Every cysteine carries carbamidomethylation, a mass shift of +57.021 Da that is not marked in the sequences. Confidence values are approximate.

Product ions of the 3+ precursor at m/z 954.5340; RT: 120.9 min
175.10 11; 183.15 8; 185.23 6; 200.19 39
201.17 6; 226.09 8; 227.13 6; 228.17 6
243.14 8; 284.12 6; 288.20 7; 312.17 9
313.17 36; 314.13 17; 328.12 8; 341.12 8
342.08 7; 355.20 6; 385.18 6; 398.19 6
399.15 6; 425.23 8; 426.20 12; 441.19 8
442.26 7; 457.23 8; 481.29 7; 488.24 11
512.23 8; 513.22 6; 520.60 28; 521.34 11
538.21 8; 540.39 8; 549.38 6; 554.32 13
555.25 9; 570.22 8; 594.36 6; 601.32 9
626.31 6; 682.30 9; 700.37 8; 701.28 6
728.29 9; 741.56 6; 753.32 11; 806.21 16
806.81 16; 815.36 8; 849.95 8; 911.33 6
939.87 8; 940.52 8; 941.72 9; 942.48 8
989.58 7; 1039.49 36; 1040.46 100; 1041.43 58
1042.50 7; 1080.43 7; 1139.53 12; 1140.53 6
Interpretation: AQILQQAGTSVLAQANQVPQN(+0.98)VLSLLR (70%); or AQILQQAGTSVLAQAN(+0.98)QVPQNVLSLLR (5%); or AQILQQAGTSVLAQANQVPQ(+0.98)NVLSLLR (5%); or AQILQQAGTSVLAQ(+0.98)ANQVPQNVLSLLR (5%)
The fragments leave the site open.
Ions assigned (top candidate): 175.10 [y1]; 288.20 [y2]; 488.24 [y4]; 601.32 [y5]; 700.37 [y6]; 815.36 [y7]; 1040.46 [y9]; 1139.53 [y10]; 570.22 [y10²⁺]; 200.19 [b2]; 313.17 [b3]; 426.20 [b4]; 554.32 [b5]; 682.30 [b6]; 753.32 [b7]; 183.15 [b2-NH3]; 1080.43 [b11-NH3]; 1041.43 [y9+i]; 1140.53 [y10+i]

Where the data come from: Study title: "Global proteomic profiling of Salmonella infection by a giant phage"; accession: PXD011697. The sample comes from Salmonella phage SPN3US. Recorded for this sample: material: cells; medium: M9CA medium with glucose. Proteolysis was carried out with trypsin. Mass spectrometer: Orbitrap Fusion Lumos. Fragment m/z values are accurate only to about 0.5.